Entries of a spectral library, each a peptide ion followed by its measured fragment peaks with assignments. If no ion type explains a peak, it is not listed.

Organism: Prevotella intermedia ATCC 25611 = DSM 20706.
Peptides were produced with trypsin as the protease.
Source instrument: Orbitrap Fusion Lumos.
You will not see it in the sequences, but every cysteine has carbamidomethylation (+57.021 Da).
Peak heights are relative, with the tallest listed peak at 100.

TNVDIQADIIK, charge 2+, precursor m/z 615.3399
86.096:46.4 = immonium L/I
129.102:31.5 = y1-H2O
130.086:10.2 = y1-NH3
147.113:23.3 = y1
199.071:8.2 = b2-NH3
216.098:100.0 = b2
260.197:8.9 = y2
315.130:7.8 = QAD internal
315.166:9.1 = b3
413.167:13.3 = b4-NH3
428.214:15.0 = DIQA internal
430.193:11.3 = b4
488.307:9.3 = y4
559.345:16.9 = y5
670.375:11.9 = y6-NH3
687.404:21.4 = y6
800.487:30.7 = y7
915.513:47.8 = y8
1014.580:31.2 = y9
Confidence: confident

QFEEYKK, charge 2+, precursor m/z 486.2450
84.044:6.3 = immonium E-H2O
84.080:19.5 = immonium K-NH3
101.071:5.1 = a1
101.107:2.9 = immonium K
102.054:15.0 = immonium E
120.080:8.5 = immonium F
129.102:100.0 = y1-H2O
130.086:20.6 = y1-NH3
136.075:4.4 = immonium Y
147.112:30.2 = y1
248.139:6.7 = a2
257.197:2.7 = y2-H2O
258.123:6.8 = b2-H2O
259.107:7.7 = b2-NH3
275.207:9.6 = y2
339.676:5.0 = y5-H2O^2
387.166:4.4 = b3-H2O
388.150:6.8 = b3-NH3
438.270:10.5 = y3
477.240:23.8 = parent-H2O^2
477.735:24.6 = parent-NH3^2
516.208:11.4 = b4-H2O
549.303:4.5 = y4-H2O
567.313:9.0 = y4
678.345:4.7 = y5-H2O
679.270:5.5 = b5-H2O
696.355:11.9 = y5
807.365:4.7 = b6-H2O
825.375:2.6 = b6
843.420:3.9 = y6
Confidence: confident

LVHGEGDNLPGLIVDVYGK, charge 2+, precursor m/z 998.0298
110.071:53.8 = immonium H
129.102:20.0 = y1-H2O
130.086:9.8 = y1-NH3
136.075:16.2 = immonium Y
147.112:21.0 = y1
155.081:10.1 = PG internal
185.165:11.2 = a2
186.124:11.5 = y2-H2O
187.107:8.1 = y2-NH3
195.087:20.4 = HG internal
204.134:72.7 = y2
237.134:6.9 = VH internal
268.165:30.1 = LPG internal
306.119:7.9 = HGE-H2O internal
324.130:15.7 = HGE internal
328.186:11.3 = IVD internal
332.208:23.4 = b3-H2O
350.218:72.2 = b3
367.197:95.8 = y3
381.249:24.0 = LPGL internal
407.240:15.8 = b4
466.266:38.1 = y4
480.318:15.6 = PGLIV internal
536.282:17.5 = b5
545.270:14.5 = b11^2
581.293:38.5 = y5
593.303:8.5 = b6
595.345:58.3 = PGLIVD internal
601.812:12.2 = b12^2
680.360:34.6 = y6
708.331:15.7 = b7
793.444:19.6 = y7
822.373:52.5 = b8
891.954:34.1 = y17^2
907.462:27.2 = a9
917.446:9.8 = b9-H2O
935.457:100.0 = b9
1060.602:81.3 = y10
1089.532:26.2 = b11
1174.625:7.5 = a12
1202.614:41.9 = b12
1287.725:9.9 = y12
1315.697:14.0 = b13
1459.775:7.8 = y14
1460.778:8.1 = y14 13C
1529.789:13.6 = b15
1645.838:17.2 = y16
Confidence: confident

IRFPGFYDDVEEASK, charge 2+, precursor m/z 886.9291
102.055:9.1 = immonium E
120.080:4.4 = immonium F
129.102:37.8 = y1-H2O
130.086:17.7 = y1-NH3
136.075:9.8 = immonium Y
147.113:25.7 = y1
201.123:4.2 = VE-CO internal
216.134:14.0 = y2-H2O
229.118:5.0 = VE internal
234.145:54.2 = y2
253.166:21.7 = b2-NH3
259.092:7.9 = EE internal
270.193:12.7 = b2
287.172:4.8 = y3-H2O
305.182:28.5 = y3
330.129:4.7 = DDV internal
394.124:4.4 = YDD internal
416.214:8.6 = y4-H2O
417.261:12.6 = b3
434.225:16.7 = y4
556.265:18.2 = b9^2
563.268:9.6 = y5
605.800:7.4 = b10^2
662.336:10.4 = y6
670.316:4.6 = b11^2
695.268:6.5 = PGFYDD internal
718.404:14.1 = b6
777.364:5.9 = y7
853.470:4.9 = a7
877.923:4.0 = parent-H2O^2
881.467:7.9 = b7
996.494:23.6 = b8
1111.522:100.0 = b9
1210.591:16.9 = b10
1259.549:4.1 = y11
1311.637:13.5 = a11
1339.633:33.0 = b11
1356.599:8.4 = y12
1440.682:16.0 = a12
1468.675:23.6 = b12
1511.722:12.2 = a13
1539.713:9.5 = b13
1540.714:14.4 = b13 13C
1626.745:5.0 = b14
1627.750:7.8 = b14 13C
Confidence: confident

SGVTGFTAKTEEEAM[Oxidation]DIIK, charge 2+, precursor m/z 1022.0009
120.080:23.6 = immonium F
129.102:84.7 = y1-H2O
130.086:31.2 = y1-NH3
147.113:82.3 = y1
216.134:31.3 = a3
244.129:58.3 = b3
260.197:65.4 = y2
327.167:21.7 = b4-H2O
345.177:48.1 = b4
373.282:25.8 = y3
402.199:30.5 = b5
521.273:35.9 = a6
549.268:22.5 = b6
632.305:20.5 = b7-H2O
642.381:22.4 = y6-CH4SO
650.317:26.3 = b7
900.449:30.0 = y16^2
950.493:24.8 = b10
990.005:100.0 = parent-CH4SO^2
1093.508:23.1 = y9
1130.554:42.5 = y10-CH4SO
1194.556:41.5 = y10
1208.578:32.7 = b12
1258.650:19.8 = y11-CH4SO
1322.646:21.0 = y11
1329.691:34.5 = y12-CH4SO
1393.686:21.1 = y12
1430.733:28.1 = y13-CH4SO
1606.725:20.7 = b16-CH4SO
1670.729:23.7 = b16
Confidence: confident